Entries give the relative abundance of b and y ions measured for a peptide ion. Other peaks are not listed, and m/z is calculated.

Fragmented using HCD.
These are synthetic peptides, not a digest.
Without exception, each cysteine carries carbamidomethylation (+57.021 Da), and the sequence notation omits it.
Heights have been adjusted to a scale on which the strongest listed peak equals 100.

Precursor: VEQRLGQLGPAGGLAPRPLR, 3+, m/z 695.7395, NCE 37
175.119(98) = y1
229.118(28) = b2
288.203(2) = y2
319.708(23) = y5++
355.227(16) = y6++
357.177(7) = b3
385.256(42) = y3
406.225(12) = b7++
411.769(7) = y7++
440.280(7) = y8++
462.767(2) = b8++
468.791(16) = y9++
491.277(9) = b9++
513.278(26) = b4
539.804(5) = b10++
552.835(56) = y11++
575.322(7) = b11++
581.346(98) = y12++
603.833(5) = b12++
626.362(9) = b5
632.344(9) = b13++
637.888(44) = y13++
638.410(56) = y5
683.383(19) = b6
701.917(12) = y14++
709.447(14) = y6
730.428(95) = y15++
786.970(65) = y16++
811.442(65) = b7
850.981(19) = b17++
899.508(12) = b18++
924.526(28) = b8
929.050(5) = y18++
936.574(21) = y9
956.050(30) = b19++
981.548(100) = b9
993.571(2) = y19++
1007.611(12) = y10
1104.664(7) = y11
1149.637(7) = b11
1161.685(7) = y12
1206.659(5) = b12
1263.680(16) = b13
1376.765(2) = b14
1447.802(7) = b15

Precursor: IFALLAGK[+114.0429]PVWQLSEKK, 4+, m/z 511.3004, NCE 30
138.108(2) = y2++
147.113(20) = y1
261.160(42) = b2
275.208(18) = y2
302.687(5) = y5++
332.197(68) = b3
372.213(15) = y9+++
404.250(3) = y3
445.281(27) = b4
459.756(9) = y7++
471.933(4) = y11+++
491.282(30) = y4
495.612(8) = y12+++
533.307(12) = y13+++
557.816(70) = y9++
571.002(7) = y14+++
594.681(3) = y15+++
604.366(37) = y5
643.703(6) = y16+++
678.885(18) = y10++
707.396(60) = y11++
732.425(20) = y6
742.915(100) = y12++
799.457(65) = y13++
855.999(22) = y14++
891.517(4) = y15++
918.504(33) = y7
1017.573(7) = y8
1114.625(70) = y9

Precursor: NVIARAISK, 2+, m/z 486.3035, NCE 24
147.113(12) = y1
214.119(47) = b2
234.145(28) = y2
313.193(1) = b6++
327.203(10) = b3
347.229(2) = y3
379.748(29) = y7++
418.266(2) = y4
429.282(11) = y8++
554.341(3) = b5
574.367(5) = y5
625.378(4) = b6
645.404(35) = y6
738.462(29) = b7
758.488(100) = y7
825.494(16) = b8

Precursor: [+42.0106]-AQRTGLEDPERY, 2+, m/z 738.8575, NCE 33
182.081(1) = y1
242.114(2) = b2
338.182(9) = y2
398.215(5) = b3
564.278(100) = y4
648.321(5) = b11++
669.368(2) = b6
679.305(4) = y5
798.410(7) = b7
808.347(2) = y6
913.437(96) = b8
978.453(3) = y8
1079.500(5) = y9
1139.533(3) = b10

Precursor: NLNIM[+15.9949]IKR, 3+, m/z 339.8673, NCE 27
152.111(3) = y2++
175.119(53) = y1
208.653(11) = y3++
228.134(33) = b2
282.170(85) = y4++
303.214(31) = y2
338.712(100) = y5++
395.734(82) = y6++
416.298(39) = y3
452.276(22) = y7++
563.333(69) = y4
676.417(14) = y5
790.460(7) = y6

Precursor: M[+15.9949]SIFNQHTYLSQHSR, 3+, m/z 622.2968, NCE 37
175.119(24) = y1
235.075(45) = b2
262.151(20) = y2
307.654(5) = y5++
348.159(25) = b3
399.210(27) = y3
527.268(22) = y4
564.781(18) = y9++
614.300(76) = y5
685.832(9) = y11++
727.385(58) = y6
737.329(6) = b6
759.366(36) = y12++
815.908(8) = y13++
890.448(92) = y7
991.496(100) = y8
1128.554(46) = y9
1256.613(8) = y10

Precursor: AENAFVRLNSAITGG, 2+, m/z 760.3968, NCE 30
133.061(14) = y2
201.087(25) = b2
234.108(100) = y3
315.130(28) = b3
347.193(9) = y4
386.167(20) = b4
451.248(1) = b8++
508.270(2) = b9++
533.235(7) = b5
551.786(20) = b10++
587.304(14) = b11++
632.304(4) = b6
643.846(2) = b12++
694.370(12) = b13++
722.881(2) = b14++
788.405(18) = b7
888.490(17) = y9
901.489(11) = b8
987.558(15) = y10
1015.532(16) = b9
1102.564(13) = b10
1134.627(15) = y11
1173.601(83) = b11
1205.664(6) = y12
1286.685(78) = b12
1319.707(6) = y13
1387.733(2) = b13